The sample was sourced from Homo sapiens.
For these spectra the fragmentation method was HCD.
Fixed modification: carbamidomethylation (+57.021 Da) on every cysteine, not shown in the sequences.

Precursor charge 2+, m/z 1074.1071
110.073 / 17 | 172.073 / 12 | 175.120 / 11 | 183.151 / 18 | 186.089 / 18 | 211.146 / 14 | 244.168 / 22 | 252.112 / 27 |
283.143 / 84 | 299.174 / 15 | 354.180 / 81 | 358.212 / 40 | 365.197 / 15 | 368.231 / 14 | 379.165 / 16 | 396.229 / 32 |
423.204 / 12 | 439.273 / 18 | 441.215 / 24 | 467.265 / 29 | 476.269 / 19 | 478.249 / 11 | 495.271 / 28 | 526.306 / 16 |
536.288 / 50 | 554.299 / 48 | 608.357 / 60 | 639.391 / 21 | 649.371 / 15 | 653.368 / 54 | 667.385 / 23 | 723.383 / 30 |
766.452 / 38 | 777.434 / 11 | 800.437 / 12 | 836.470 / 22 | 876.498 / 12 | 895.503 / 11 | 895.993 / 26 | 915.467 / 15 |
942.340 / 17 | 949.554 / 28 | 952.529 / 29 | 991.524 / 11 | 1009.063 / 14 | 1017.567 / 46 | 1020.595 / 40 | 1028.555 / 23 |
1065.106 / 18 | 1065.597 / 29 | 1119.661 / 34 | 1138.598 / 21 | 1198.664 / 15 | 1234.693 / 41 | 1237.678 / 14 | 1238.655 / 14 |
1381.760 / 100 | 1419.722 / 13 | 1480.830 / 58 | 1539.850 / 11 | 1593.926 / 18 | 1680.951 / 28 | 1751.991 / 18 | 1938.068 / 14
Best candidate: IPGQASLVFDVALLDLHNPK (0.99)
Modifications: none | Theoretical neutral mass: 2146.1786 Da | Precursor error: +9.8 ppm | Intensity explained: 81% | Backbone bonds with an ion: 17 of 19 | From protein: Peptidyl-prolyl cis-trans isomerase FKBP9 (FKBP9, O95302) | Residues: 238-257
Fragment ions: 244.168 = y2; 358.212 = y3; 495.271 = y4; 608.357 = y5; 723.383 = y6; 836.470 = y7; 949.554 = y8; 1020.595 = y9; 1119.661 = y10; 1234.693 = y11; 1381.760 = y12; 1480.830 = y13; 1593.926 = y14; 1680.951 = y15; 1751.991 = y16; 876.498 = y16²⁺; 1017.567 = y19²⁺; 211.146 = b2; 396.229 = b4; 467.265 = b5; 554.299 = b6; 667.385 = b7; 766.452 = b8; 1028.555 = b10; 1198.664 = b12; 1539.850 = b15; 895.503 = b17²⁺; 952.529 = b18²⁺; 478.249 = y4-NH3; 536.288 = b6-H2O; 649.371 = b7-H2O; 183.151 = a2; 368.231 = a4; 439.273 = a5; 526.306 = a6; 639.391 = a7; 1065.106 = p-H2O²⁺; 1065.597 = p-NH3²⁺; 186.089 = internal GQ; 252.112 = internal HN; 283.143 = internal PGQ; 354.180 = internal PGQA; 365.197 = internal LHN; 441.215 = internal PGQAS; 110.073 = imm H